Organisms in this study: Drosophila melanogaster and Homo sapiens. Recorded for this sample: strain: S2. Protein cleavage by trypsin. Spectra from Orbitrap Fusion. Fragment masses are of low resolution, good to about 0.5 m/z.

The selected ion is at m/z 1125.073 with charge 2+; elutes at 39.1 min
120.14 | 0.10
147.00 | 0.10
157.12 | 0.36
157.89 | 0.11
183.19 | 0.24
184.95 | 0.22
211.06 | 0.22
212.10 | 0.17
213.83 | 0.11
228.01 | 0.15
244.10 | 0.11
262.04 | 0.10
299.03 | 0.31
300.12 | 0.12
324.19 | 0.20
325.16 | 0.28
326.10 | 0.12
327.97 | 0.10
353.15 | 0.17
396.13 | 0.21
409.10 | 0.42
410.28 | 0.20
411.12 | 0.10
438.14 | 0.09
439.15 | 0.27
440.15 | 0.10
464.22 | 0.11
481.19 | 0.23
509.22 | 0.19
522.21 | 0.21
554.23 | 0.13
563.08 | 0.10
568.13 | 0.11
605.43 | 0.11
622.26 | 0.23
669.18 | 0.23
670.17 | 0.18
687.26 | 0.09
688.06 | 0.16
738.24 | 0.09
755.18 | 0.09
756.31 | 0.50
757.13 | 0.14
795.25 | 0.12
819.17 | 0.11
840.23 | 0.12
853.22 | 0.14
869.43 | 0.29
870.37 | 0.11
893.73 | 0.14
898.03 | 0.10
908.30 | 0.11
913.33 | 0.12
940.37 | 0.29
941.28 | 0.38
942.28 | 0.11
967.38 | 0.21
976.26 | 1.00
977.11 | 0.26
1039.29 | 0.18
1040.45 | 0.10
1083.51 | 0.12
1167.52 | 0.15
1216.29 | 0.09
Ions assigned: 147.00 [y1 +K]; 262.04 [y2 +D]; 409.10 [y3 +F]; 522.21 [y4 +I]; 669.18 [y5 +F]; 756.31 [y6 +S]; 869.43 [y7 +L]; 940.37 [y8 +A]; 1167.52 [y10 +QV]; 976.26 [y17^2]; 184.95 [b2 +AI]; 299.03 [b3 +N]; 396.13 [b4 +P]; 509.22 [b5 +L]; 622.26 [b6 +L]; 967.38 [b9 +DDD]; 738.24 [y6-H2O]; 157.12 [a2]; 481.19 [a5]; 757.13 [y6 M+1]; 870.37 [y7 M+1]
Plausible peptides:
1) AINPLLDDDDQVALSFIFDK, 99%
Molecular formula: C102H157N23O34
Calculated monoisotopic mass: 2248.1263 Da
Intensity explained: 47%
Backbone bonds with an ion: 15 of 19
Precursor neutral mass: 2248.131 Da
Order not shown by the fragments: A1-I2, Q11-V12